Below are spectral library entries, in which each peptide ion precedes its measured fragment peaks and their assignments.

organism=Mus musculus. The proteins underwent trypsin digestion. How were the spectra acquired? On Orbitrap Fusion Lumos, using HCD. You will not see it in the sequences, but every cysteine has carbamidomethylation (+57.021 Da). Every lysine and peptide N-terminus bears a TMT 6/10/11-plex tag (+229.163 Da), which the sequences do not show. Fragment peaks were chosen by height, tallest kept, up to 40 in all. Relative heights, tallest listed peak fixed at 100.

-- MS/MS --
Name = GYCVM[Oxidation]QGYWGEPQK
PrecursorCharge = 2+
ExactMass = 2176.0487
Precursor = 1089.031
Ion m/z              RelativeIntensity    Annotation
178.202              17
230.170              52                   intact tag
287.192              14                   b1+
376.276              31                   y1+
422.260              15                   a2+
450.255              18                   b2+
504.335              6                    y2+
582.291              19                   a3+
601.387              100                  y3+
610.286              37                   b3+
681.359              41                   a4+
709.354              27                   b4+
730.430              7                    y4+
787.451              21                   y5+
792.391              14                   b5-CH4SO+
809.417              6
920.450              14                   b6-CH4SO+
973.529              11                   y6+
974.533              12                   y6+ isotope
977.471              17                   b7-CH4SO+
1015.007             8
1049.019             6
1057.533             59
1112.539             13
1113.542             14
1140.535             15                   b8-CH4SO+
1141.537             18                   b8-CH4SO+ isotope
1193.614             8                    y8+
1194.617             11
1299.618             6
1305.647             6
1327.615             8
1383.635             6                    b10-CH4SO+
1384.636             10
1405.712             10
1485.685             10
1512.675             8                    b11-CH4SO+
1513.679             25
1955.935             6
1959.936             7
Confidence in the match: secure